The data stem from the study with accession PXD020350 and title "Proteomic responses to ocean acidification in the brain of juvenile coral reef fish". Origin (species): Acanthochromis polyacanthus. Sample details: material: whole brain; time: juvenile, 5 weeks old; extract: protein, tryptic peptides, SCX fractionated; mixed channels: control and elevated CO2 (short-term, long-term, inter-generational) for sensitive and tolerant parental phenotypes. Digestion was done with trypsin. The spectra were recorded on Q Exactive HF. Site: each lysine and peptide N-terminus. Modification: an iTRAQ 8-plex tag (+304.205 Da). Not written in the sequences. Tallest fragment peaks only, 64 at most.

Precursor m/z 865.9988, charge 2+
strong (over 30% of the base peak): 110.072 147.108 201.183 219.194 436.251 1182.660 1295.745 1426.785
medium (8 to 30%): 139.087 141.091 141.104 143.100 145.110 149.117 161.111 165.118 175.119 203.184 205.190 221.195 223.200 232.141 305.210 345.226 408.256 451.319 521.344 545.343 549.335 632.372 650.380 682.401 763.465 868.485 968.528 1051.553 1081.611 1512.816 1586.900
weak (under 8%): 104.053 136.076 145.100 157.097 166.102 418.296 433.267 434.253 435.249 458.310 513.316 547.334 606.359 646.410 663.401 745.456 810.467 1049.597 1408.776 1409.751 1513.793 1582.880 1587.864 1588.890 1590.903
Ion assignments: 175.119 -> y1 +R; 232.141 -> y2 +G; 345.226 -> y3 +I; 458.310 -> y4 +I; 545.343 -> y5 +S; 682.401 -> y6 +H; 810.467 -> y7 +Q; 968.528 -> y9 +TG; 1081.611 -> y10 +L; 1182.660 -> y11 +T; 1295.745 -> y12 +L; 436.251 -> b1 +M; 549.335 -> b2 +L; 650.380 -> b3 +T; 763.465 -> b4 +L; 1049.597 -> b7 +TGQ; 632.372 -> b3-H2O; 745.456 -> b4-H2O; 408.256 -> a1; 521.344 -> a2; 104.053 -> immonium M; 110.072 -> immonium H
Leading candidate: MLTLTGQHSIIGR
Est. probability: 0.99
Modifications: only the fixed ones; Chemical formula: C68[13C]7H131N22[15N]O21S; Theoretical neutral mass: 1729.9816 Da; Precursor mass error: +0.8 ppm; Source protein: Superoxide dismutase [Cu-Zn] (A0A3Q1F2M8); Species: Acanthochromis polyacanthus; Residues whose order the peaks leave open: T5-G6